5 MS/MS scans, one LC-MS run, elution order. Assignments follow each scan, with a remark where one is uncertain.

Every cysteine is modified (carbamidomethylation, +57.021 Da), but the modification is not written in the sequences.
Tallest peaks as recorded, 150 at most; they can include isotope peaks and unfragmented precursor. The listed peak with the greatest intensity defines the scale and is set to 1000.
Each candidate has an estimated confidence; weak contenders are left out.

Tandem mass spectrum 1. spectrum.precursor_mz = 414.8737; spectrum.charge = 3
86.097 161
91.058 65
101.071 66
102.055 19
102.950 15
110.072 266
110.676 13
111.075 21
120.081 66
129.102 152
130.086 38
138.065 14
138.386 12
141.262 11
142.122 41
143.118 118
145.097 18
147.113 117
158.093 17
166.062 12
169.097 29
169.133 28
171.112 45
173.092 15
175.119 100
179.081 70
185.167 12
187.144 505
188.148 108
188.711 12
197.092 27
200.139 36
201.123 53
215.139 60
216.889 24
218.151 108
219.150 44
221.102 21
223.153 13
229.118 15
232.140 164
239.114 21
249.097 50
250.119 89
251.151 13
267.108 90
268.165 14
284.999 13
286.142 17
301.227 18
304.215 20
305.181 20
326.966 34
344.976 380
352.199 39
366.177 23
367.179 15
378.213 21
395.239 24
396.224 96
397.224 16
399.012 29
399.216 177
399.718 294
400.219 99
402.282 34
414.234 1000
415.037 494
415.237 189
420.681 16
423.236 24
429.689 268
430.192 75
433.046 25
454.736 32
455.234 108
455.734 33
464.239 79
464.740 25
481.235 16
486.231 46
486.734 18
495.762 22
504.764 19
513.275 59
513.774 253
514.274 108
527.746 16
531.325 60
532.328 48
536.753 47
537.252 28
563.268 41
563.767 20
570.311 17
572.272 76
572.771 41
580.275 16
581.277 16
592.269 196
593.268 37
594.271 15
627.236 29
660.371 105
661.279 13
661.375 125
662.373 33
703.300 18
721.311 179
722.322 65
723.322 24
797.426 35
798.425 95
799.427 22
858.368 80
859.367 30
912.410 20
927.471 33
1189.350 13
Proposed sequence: VATLHEGSTDGR (high)
Precursor mass error: -0.6 ppm
Bonds covered: 8 of 11
Identified fragments:
Imm-L/I 86.097
Imm-E 102.055
Imm-H 110.072
Imm-H isotope 111.075
a2 143.118
y1-NH3 158.093
b2 171.112
y1 175.119
y2 232.140
int TLH 352.199
y8-H2O++ 420.681
int ATLH 423.236
y8++ 429.689
y8++ isotope 430.192
y9++ 486.231
y9++ isotope 486.734
y10-H2O++ 527.746
y10++ 536.753
y10++ isotope 537.252
y11-H2O++ 563.268
y11-H2O++ isotope 563.767
y11++ 572.272
y11++ isotope 572.771
y6 592.269
y6 isotope 593.268
y6 2nd isotope 594.271
y7-H2O 703.300
y7 721.311
y8 858.368
y8 isotope 859.367

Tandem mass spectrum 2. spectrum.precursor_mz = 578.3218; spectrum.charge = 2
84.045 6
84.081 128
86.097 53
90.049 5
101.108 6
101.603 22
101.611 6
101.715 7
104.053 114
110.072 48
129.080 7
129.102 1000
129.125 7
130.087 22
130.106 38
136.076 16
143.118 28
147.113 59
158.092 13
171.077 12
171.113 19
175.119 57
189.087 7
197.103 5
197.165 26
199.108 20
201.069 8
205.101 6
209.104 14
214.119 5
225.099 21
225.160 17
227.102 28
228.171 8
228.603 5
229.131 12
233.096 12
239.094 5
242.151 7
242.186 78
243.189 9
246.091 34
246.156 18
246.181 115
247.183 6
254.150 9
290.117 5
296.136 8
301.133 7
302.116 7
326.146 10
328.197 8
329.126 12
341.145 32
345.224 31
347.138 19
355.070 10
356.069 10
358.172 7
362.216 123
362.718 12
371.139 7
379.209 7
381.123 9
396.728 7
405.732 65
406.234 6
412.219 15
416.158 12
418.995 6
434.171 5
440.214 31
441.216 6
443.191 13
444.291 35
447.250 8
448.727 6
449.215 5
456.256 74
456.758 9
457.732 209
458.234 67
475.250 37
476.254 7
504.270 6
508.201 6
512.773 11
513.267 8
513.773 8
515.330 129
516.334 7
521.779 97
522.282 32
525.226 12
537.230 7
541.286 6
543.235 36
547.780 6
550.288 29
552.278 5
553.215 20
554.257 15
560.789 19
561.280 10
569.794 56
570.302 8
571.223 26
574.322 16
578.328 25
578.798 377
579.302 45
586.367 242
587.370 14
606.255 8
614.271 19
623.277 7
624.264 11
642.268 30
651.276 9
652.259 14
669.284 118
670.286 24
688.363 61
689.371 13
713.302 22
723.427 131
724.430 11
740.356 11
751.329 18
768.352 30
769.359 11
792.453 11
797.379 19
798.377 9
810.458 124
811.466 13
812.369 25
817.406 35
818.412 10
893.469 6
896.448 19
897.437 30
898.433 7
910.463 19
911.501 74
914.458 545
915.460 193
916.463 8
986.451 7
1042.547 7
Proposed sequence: IKPENVNDVK (high)
Precursor mass error: -0.4 ppm
Bonds covered: 8 of 9
Identified fragments:
Imm-E-H2O 84.045
Imm-K-NH3 84.081
Imm-L/I 86.097
Imm-K 101.108
y1-H2O 129.102
y1-NH3 130.087
y1-H2O isotope 130.106
y1 147.113
b2-NH3 225.160
y2-H2O 228.171
b2 242.186
b2 isotope 243.189
y2 246.181
y2 isotope 247.183
int PEN 341.145
int PENV 440.214
int PENV isotope 441.216
int NVND 443.191
y8-H2O++ 448.727
y8-NH3++ 449.215
y8++ 457.732
y8++ isotope 458.234
y4 475.250
y4 isotope 476.254
y9-H2O++ 512.773
y9-NH3++ 513.267
y9-NH3++ isotope 513.773
y9++ 521.779
y9++ isotope 522.282
int PENVN 554.257
y5 574.322
int PENVND 669.284
int PENVND isotope 670.286
y6 688.363
y6 isotope 689.371
y7 817.406
y7 isotope 818.412
y8-H2O 896.448
y8-NH3 897.437
y8-NH3 isotope 898.433
b8 910.463
y8 914.458
y8 isotope 915.460
y8 2nd isotope 916.463
y9 1042.547

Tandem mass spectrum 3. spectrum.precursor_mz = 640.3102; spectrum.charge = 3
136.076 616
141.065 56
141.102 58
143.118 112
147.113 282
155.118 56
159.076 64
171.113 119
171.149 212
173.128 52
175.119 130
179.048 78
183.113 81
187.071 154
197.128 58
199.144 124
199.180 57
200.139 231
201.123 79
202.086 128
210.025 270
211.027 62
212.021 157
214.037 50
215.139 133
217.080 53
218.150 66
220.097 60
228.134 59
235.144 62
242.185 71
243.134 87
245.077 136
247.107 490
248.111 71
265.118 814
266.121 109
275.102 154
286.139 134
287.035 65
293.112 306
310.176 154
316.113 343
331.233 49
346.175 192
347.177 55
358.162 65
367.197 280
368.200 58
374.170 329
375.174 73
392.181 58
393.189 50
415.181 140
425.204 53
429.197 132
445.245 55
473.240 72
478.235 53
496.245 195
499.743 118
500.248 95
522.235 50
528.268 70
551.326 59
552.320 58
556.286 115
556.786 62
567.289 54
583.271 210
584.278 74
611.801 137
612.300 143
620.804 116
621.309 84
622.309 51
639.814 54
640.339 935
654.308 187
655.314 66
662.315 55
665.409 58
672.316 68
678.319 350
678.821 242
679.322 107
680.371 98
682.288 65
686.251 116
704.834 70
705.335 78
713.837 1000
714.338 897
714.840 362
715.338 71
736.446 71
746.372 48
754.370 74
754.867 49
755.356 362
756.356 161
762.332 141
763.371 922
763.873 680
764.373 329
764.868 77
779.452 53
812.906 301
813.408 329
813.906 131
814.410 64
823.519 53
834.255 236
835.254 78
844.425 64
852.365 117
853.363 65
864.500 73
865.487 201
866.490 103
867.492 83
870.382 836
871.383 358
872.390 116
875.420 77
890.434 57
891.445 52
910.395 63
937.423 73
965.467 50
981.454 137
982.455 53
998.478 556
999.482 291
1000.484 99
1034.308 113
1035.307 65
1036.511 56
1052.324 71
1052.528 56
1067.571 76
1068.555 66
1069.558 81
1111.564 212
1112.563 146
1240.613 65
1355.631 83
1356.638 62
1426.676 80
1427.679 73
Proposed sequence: EYVVADELKDTASEGYK via the M+2 peak (high)
Bonds covered: 15 of 16
Identified fragments:
Imm-Y 136.076
int AS-H2O 141.065
int VA-CO 143.118
y1 147.113
int AS 159.076
int VA 171.113
int VV-CO 171.149
int AD 187.071
int VV 199.144
int EL-CO 215.139
int DT 217.080
int LK 242.185
int EL 243.134
int DE 245.077
a2 265.118
a2 isotope 266.121
b2-H2O 275.102
int VAD 286.139
b2 293.112
y2 310.176
int ADE 316.113
int DEL 358.162
y3 367.197
y3 isotope 368.200
b3-H2O 374.170
b3-H2O isotope 375.174
b3 392.181
int VADE 415.181
int ADEL 429.197
b4-H2O 473.240
y4 496.245
y9++ 499.743
y9++ isotope 500.248
y10++ 556.286
y10++ isotope 556.786
y5 583.271
y5 isotope 584.278
y11-H2O++ 611.801
y11-H2O++ isotope 612.300
y11++ 620.804
y11++ isotope 621.309
y6 654.308
y6 isotope 655.314
y12++ 678.319
y12++ isotope 678.821
y12++ 2nd isotope 679.322
y13-H2O++ 704.834
y13-H2O++ isotope 705.335
y13++ 713.837
y13++ isotope 714.338
y13++ 2nd isotope 714.840
y13++ 3rd isotope 715.338
y14-H2O++ 754.370
y14-H2O++ isotope 754.867
y7 755.356
y7 isotope 756.356
y14++ 763.371
y14++ isotope 763.873
y14++ 2nd isotope 764.373
y14++ 3rd isotope 764.868
y15++ 812.906
y15++ isotope 813.408
y15++ 2nd isotope 813.906
y15++ 3rd isotope 814.410
y8-H2O 852.365
y8-H2O isotope 853.363
y8 870.382
y8 isotope 871.383
y8 2nd isotope 872.390
y9-NH3 981.454
y9-NH3 isotope 982.455
y9 998.478
y9 isotope 999.482
y9 2nd isotope 1000.484
y10 1111.564
y10 isotope 1112.563
y11 1240.613
y12 1355.631
y12 isotope 1356.638
y13 1426.676
y13 isotope 1427.679

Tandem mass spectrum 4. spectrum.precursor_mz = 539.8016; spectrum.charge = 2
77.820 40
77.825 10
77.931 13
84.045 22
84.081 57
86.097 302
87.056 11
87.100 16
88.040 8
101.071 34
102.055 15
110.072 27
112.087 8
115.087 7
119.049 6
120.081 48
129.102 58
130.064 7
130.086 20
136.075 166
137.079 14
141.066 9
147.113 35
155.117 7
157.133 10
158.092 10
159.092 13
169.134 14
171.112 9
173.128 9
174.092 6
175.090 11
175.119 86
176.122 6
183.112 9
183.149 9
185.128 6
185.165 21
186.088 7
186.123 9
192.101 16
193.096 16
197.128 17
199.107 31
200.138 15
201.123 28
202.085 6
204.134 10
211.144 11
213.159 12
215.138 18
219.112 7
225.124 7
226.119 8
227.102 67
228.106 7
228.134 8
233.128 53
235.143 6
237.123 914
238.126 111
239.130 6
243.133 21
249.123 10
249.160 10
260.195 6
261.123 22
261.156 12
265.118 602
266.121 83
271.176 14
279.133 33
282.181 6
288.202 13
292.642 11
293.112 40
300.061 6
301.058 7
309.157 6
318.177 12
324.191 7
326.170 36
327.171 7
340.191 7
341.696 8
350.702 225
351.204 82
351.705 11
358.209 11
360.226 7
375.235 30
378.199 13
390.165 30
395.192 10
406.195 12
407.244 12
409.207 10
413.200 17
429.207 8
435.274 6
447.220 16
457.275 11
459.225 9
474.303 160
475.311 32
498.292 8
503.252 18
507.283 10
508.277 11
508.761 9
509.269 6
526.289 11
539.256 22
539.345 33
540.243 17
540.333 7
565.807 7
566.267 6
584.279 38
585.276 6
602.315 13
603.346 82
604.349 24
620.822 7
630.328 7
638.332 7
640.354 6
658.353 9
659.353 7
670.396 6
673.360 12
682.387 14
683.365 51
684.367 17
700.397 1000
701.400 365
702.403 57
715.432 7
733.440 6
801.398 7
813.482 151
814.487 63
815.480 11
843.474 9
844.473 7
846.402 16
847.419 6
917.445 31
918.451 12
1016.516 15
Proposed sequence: TYIPEVSLR via the M+1 peak (high)
Bonds covered: 7 of 8
Identified fragments:
Imm-E-H2O 84.045
Imm-L/I 86.097
Imm-L/I isotope 87.100
Imm-E 102.055
Imm-R-NH3 112.087
Imm-Y 136.075
Imm-Y isotope 137.079
y1-NH3 158.092
int SL-CO 173.128
y1 175.119
y1 isotope 176.122
int SL-H2O 183.112
int IP-CO 183.149
int PE-CO 199.107
int SL 201.123
int IP 211.144
int PE 227.102
int PE isotope 228.106
a2 237.123
a2 isotope 238.126
a2 2nd isotope 239.130
b2 265.118
b2 isotope 266.121
y2-NH3 271.176
y2 288.202
int PEV 326.170
int PEV isotope 327.171
y6-H2O++ 341.696
y6++ 350.702
y6++ isotope 351.204
y6++ 2nd isotope 351.705
y3-NH3 358.209
y3 375.235
b3 378.199
y7++ 407.244
int PEVS 413.200
y4-NH3 457.275
y4 474.303
y4 isotope 475.311
int YIPE 503.252
int PEVSL 526.289
y5 603.346
y5 isotope 604.349
y6-H2O 682.387
y6-NH3 683.365
y6-NH3 isotope 684.367
y6 700.397
y6 isotope 701.400
y6 2nd isotope 702.403
y7 813.482
y7 isotope 814.487

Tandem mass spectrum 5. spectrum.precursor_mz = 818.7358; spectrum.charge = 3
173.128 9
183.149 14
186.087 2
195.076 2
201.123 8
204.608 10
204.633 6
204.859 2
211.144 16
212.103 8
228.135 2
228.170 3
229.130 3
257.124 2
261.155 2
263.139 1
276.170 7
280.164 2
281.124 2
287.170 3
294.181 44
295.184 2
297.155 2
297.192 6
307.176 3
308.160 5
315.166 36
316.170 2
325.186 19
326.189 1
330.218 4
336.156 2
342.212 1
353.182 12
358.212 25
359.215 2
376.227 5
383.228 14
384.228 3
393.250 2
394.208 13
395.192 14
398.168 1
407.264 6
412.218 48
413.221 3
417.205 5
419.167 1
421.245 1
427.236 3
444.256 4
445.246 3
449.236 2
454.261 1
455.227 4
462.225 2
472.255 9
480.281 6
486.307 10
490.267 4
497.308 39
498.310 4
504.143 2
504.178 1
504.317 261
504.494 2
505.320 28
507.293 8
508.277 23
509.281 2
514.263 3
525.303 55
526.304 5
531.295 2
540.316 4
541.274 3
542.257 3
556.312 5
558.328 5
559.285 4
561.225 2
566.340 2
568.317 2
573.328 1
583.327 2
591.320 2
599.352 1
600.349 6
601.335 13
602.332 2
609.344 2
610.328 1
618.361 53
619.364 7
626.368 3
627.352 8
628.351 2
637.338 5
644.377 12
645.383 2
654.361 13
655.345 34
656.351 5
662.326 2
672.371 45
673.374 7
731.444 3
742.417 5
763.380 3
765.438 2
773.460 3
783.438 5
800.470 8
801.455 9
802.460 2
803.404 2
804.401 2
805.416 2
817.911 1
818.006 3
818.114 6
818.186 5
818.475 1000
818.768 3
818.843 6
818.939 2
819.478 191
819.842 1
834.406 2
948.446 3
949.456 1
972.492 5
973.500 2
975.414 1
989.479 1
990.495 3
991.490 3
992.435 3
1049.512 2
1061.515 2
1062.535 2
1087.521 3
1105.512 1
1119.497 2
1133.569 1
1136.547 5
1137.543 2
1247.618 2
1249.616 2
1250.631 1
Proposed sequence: EATNYLNGEIVLSTNATMNGVNK via the M+1 peak (low)
Identified fragments:
y2 261.155
y3-H2O 342.212
b4-H2O 398.168
y5-NH3 514.263
y5 531.295
b5-H2O 561.225
y6 662.326
y7 763.380
y8 834.406
y9 948.446
y9 isotope 949.456
b9-NH3 975.414
b9 992.435
y10 1049.512
b10-H2O 1087.521
b10 1105.512
y11-NH3 1119.497
y11 1136.547
y11 isotope 1137.543
y12 1249.616

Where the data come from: The analysed material came from Segatella baroniae B14. Recorded for this sample: strain: B14; material: cells; medium: M2-B. The peptides result from digestion with trypsin. Peptides were fragmented with HCD and the spectra were recorded on Q Exactive HF.